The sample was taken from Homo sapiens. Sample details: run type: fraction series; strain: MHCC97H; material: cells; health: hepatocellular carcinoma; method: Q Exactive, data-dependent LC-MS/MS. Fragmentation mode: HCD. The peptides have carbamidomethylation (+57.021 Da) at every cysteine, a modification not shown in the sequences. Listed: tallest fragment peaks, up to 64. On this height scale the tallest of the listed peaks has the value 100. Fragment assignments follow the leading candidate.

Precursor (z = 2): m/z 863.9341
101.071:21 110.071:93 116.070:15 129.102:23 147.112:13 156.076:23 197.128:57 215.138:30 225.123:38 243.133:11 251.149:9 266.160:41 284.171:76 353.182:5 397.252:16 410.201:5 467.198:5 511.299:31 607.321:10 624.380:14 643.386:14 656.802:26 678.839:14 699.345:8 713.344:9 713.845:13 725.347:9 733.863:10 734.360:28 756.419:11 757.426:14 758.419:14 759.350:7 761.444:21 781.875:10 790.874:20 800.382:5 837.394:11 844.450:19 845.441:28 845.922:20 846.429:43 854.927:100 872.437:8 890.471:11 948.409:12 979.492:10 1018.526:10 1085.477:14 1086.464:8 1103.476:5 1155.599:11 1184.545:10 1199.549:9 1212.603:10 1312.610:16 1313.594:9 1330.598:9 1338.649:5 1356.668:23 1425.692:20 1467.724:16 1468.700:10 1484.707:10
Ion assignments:
* 147.112 = y1 +K
* 284.171 = y2 +H
* 397.252 = y3 +I
* 511.299 = y4 +N
* 624.380 = y5 +I
* 761.444 = y6 +H
* 890.471 = y7 +E
* 1018.526 = y8 +Q
* 1155.599 = y9 +H
* 1212.603 = y10 +G
* 1356.668 = y12 +GS
* 678.839 = y12²⁺
* 1484.707 = y13 +Q
* 243.133 = b2 +(+42.01)-TV
* 837.394 = b8
* 1103.476 = b10 +EH
* 1330.598 = b12 +IN
* 790.874 = b14²⁺ +IH
* 129.102 = y1-H2O
* 266.160 = y2-H2O
* 1338.649 = y12-H2O
* 1467.724 = y13-NH3
* 733.863 = y13-H2O²⁺
* 734.360 = y13-NH3²⁺
* 225.123 = b2-H2O
* 353.182 = b3-H2O
* 410.201 = b4-H2O
* 948.409 = b9-H2O
* 1085.477 = b10-H2O
* 1086.464 = b10-NH3
* 1199.549 = b11-NH3
* 1312.610 = b12-H2O
* 1313.594 = b12-NH3
* 656.802 = b12-H2O²⁺
* 1425.692 = b13-H2O
* 713.344 = b13-H2O²⁺
* 713.845 = b13-NH3²⁺
* 781.875 = b14-H2O²⁺
* 116.070 = a1
* 215.138 = a2
* 854.927 = precursor-H2O²⁺
* 251.149 = HI internal
* 101.071 = Imm-Q
* 110.071 = Imm-H
Match: (+42.01)-TVQGSGHQEHINIHK [99%]
Modifications: acetylation on the N-terminus; Precursor mass error: -0.6 ppm; Intensity explained: 74%; Stretches of unproven order: T1-V2, G4-S5